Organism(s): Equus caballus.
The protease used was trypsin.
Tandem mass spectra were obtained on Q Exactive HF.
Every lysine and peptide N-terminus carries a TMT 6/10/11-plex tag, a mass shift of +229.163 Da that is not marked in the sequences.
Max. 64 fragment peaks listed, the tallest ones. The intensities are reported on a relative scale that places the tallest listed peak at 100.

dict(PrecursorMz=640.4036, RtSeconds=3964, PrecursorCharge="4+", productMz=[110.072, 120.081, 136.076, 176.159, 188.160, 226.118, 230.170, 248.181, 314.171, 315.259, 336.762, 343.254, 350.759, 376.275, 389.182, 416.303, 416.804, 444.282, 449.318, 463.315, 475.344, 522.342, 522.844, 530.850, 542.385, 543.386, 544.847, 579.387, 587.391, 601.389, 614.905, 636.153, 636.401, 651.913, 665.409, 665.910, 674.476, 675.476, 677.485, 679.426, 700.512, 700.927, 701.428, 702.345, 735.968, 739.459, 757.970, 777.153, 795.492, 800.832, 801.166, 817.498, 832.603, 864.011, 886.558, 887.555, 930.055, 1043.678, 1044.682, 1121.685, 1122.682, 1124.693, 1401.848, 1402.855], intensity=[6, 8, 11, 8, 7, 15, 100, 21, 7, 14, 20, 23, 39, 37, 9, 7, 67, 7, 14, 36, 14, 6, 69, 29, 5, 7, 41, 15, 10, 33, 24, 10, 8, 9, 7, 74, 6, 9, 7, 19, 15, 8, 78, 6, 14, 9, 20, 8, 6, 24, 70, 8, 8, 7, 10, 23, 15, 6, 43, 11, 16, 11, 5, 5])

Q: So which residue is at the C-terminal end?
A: K = lysine.

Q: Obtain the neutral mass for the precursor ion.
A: It comes to 2557.585 Da, via (m/z − 1.00728) × 4.

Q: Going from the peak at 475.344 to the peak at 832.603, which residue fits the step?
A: The residue mass of lysine (K) with a TMT 6/10/11-plex tag is 357.258, which matches the gap of 357.259.

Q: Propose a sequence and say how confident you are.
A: LKPQYLEALPDKVK (0.99)

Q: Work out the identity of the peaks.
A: y1 at 376.275, y2 at 475.344, y3 at 832.603, y3²⁺ at 416.804, y5 at 1044.682, y5²⁺ at 522.844, y6²⁺ at 579.387, y7²⁺ at 614.905, y8²⁺ at 679.426, y9²⁺ at 735.968, y10²⁺ at 817.498, y12²⁺ at 930.055, y13³⁺ at 739.459, b1 at 343.254, b2 at 700.512, b2²⁺ at 350.759, b4²⁺ at 463.315, b5²⁺ at 544.847, b6²⁺ at 601.389, b7²⁺ at 665.910, b8 at 1401.848, b8²⁺ at 701.428, b9²⁺ at 757.970, b11²⁺ at 864.011, a1 at 315.259, precursor-NH3⁴⁺ at 636.153, internal-PQ at 226.118, internal-LEA at 314.171, internal-PQY at 389.182, internal-PQYLEA at 702.345, imm Y at 136.076, cleaved tag at 230.170, precursor-NH3⁴⁺ 13C at 636.401, b8 13C at 1402.855